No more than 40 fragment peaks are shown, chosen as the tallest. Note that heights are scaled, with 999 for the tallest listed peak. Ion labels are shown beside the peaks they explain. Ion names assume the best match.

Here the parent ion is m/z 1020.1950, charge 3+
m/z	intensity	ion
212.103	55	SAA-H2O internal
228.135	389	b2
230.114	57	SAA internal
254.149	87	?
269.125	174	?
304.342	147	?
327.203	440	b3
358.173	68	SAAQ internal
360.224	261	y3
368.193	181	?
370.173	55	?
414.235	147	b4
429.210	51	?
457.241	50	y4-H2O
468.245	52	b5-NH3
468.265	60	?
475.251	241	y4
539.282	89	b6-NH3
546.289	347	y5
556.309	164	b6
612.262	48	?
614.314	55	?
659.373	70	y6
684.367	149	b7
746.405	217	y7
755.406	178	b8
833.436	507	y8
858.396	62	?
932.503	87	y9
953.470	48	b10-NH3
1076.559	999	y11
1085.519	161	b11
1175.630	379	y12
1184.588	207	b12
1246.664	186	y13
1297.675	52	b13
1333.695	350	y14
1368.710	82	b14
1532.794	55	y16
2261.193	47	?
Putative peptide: NLVSAAQASQDVLASAAQSAVGSVSSLADNVK
Posterior probability: 99%
Other contenders: -
Modified residues: none | Formula: C127H216N38O49 | Calculated mass: 3057.5578 Da | Mass error: +1.7 ppm | Intensity explained: 86% | Bond coverage: 22 of 31 | Order not shown by the fragments: N1-L2, S9-D11, S15-A16, A17-Q18, G22-S23, N30-K32

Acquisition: Proteins were cut into peptides with trypsin. Acquisition instrument: Q Exactive.